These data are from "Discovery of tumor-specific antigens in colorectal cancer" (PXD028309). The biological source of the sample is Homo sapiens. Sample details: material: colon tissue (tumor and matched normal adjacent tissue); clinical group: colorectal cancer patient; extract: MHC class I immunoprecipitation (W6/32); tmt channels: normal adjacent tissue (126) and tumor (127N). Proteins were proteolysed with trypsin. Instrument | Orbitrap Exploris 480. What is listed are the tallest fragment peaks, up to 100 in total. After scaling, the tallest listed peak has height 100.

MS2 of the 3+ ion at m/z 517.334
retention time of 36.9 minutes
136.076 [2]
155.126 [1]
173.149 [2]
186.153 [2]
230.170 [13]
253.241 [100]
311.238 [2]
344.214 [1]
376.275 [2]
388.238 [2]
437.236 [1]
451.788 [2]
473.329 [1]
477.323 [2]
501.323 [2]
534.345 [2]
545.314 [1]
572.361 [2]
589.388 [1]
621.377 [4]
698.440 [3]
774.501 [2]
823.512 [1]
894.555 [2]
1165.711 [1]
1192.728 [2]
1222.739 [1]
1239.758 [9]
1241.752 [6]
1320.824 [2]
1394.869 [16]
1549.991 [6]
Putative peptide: [TMT6plex]-GTIAK[TMT6plex]SGTK[TMT6plex]
Certainty: 90%
Formula: C60[13C]12H127N14[15N]3O19
Theoretical neutral mass: 1548.9808 Da
Matched intensity: 18%
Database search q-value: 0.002
Precursor neutral mass: 1548.980 Da
Residues whose order the peaks leave open: G1-T2
Labelled peaks:
  230.17 intact tag
  1549.99 parent
  621.38 y4
  376.28 y1
  501.32 b3
  572.36 b4
  388.24 b2
  477.32 y2
  534.35 y3
  473.33 a3